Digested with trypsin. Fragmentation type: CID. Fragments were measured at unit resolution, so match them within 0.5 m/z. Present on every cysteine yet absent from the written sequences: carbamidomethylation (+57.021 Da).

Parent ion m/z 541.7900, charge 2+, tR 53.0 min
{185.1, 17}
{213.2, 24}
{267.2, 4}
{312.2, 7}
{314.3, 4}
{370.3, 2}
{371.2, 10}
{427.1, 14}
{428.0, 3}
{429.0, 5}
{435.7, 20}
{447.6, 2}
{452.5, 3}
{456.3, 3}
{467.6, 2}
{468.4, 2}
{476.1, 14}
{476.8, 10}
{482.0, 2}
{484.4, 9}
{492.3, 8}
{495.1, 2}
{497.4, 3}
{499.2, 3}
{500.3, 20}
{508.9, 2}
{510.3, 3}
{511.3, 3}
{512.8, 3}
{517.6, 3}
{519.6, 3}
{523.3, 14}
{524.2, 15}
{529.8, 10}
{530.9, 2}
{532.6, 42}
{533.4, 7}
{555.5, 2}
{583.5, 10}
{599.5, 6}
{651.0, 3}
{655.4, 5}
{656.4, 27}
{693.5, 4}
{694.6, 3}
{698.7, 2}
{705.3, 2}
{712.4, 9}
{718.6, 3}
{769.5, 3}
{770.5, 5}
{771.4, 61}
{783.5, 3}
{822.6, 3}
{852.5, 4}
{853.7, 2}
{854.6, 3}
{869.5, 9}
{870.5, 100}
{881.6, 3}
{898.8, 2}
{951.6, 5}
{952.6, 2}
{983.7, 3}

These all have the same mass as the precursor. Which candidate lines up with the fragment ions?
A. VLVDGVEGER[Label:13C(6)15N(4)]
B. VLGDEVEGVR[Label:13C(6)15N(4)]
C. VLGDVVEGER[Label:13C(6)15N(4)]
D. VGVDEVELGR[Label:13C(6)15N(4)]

Select A (VLVDGVEGER[Label:13C(6)15N(4)]).

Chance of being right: 0.99
Peak identities: 185.1 y1, 213.2 b2, 312.2 b3, 314.3 y2, 371.2 y3, 435.7 y8++, 456.3 a5, 484.4 b5, 492.3 y9++, 500.3 y4, 532.6 parent-H2O++, 583.5 b6, 599.5 y5, 656.4 y6, 712.4 b7, 769.5 b8, 771.4 y7, 852.5 y8-H2O, 853.7 y8-H2O iso1, 870.5 y8, 983.7 y9